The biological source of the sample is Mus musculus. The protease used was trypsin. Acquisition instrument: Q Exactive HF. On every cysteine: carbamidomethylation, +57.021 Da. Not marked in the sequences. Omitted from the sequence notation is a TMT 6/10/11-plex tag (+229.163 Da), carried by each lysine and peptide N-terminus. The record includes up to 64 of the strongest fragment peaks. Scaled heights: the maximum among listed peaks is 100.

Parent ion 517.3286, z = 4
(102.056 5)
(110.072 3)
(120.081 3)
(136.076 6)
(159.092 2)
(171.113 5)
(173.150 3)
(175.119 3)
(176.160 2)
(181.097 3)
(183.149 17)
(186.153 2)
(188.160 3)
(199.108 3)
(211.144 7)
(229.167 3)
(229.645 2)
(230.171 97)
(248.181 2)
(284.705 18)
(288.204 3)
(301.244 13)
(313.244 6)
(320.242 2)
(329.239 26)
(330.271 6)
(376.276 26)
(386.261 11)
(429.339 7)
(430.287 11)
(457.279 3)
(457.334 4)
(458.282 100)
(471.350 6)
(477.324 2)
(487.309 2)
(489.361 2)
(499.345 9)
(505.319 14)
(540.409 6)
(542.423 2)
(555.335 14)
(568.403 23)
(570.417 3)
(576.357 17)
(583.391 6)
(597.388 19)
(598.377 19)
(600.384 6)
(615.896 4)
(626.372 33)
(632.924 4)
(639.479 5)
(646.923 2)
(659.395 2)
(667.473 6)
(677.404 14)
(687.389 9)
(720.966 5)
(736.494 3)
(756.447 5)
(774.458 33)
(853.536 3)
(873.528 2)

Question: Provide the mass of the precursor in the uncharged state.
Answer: The expression (m/z − 1.00728) × 4 evaluates to 2065.285 Da.

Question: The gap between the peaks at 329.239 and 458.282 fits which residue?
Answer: The interval measures 129.043 and matches glutamate (E), residue mass 129.043.

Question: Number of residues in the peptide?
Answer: A total of 13 residues.

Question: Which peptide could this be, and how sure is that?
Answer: VEPAPLKVPTAEK
ID confidence: confident, 99%

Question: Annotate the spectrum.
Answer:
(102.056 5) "immonium E"
(110.072 3) "unassigned"
(120.081 3) "unassigned"
(136.076 6) "unassigned"
(159.092 2) "unassigned"
(171.113 5) "internal PT-CO"
(173.150 3) "unassigned"
(175.119 3) "unassigned"
(176.160 2) "unassigned"
(181.097 3) "internal PT-H2O"
(183.149 17) "internal PL-CO"
(186.153 2) "unassigned"
(188.160 3) "unassigned"
(199.108 3) "internal PT"
(211.144 7) "internal PL"
(229.167 3) "unassigned"
(229.645 2) "unassigned"
(230.171 97) "whole tag"
(248.181 2) "unassigned"
(284.705 18) "unassigned"
(288.204 3) "unassigned"
(301.244 13) "a1"
(313.244 6) "unassigned"
(320.242 2) "unassigned"
(329.239 26) "b1"
(330.271 6) "unassigned"
(376.276 26) "y1"
(386.261 11) "unassigned"
(429.339 7) "internal KV-CO"
(430.287 11) "a2"
(457.279 3) "unassigned"
(457.334 4) "internal KV"
(458.282 100) "b2"
(471.350 6) "internal LK"
(477.324 2) "unassigned"
(487.309 2) "y2-H2O"
(489.361 2) "unassigned"
(499.345 9) "unassigned"
(505.319 14) "y2"
(540.409 6) "unassigned"
(542.423 2) "unassigned"
(555.335 14) "b3"
(568.403 23) "internal PLK"
(570.417 3) "internal LKV"
(576.357 17) "y3"
(583.391 6) "unassigned"
(597.388 19) "b7++"
(598.377 19) "a4"
(600.384 6) "unassigned"
(615.896 4) "y7++"
(626.372 33) "b4"
(632.924 4) "unassigned"
(639.479 5) "unassigned"
(646.923 2) "b8++"
(659.395 2) "y4-H2O"
(667.473 6) "internal PLKV"
(677.404 14) "y4"
(687.389 9) "unassigned"
(720.966 5) "y9++"
(736.494 3) "internal PAPLK"
(756.447 5) "y5-H2O"
(774.458 33) "y5"
(853.536 3) "unassigned"
(873.528 2) "y6"

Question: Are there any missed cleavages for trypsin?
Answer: 1 altogether: after K7.

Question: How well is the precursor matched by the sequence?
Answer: By calculation the m/z is 517.3262, which means an error of +4.7 ppm.

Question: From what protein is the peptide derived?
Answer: Titin (Ttn, A2ASS6), residues 12709 to 12721.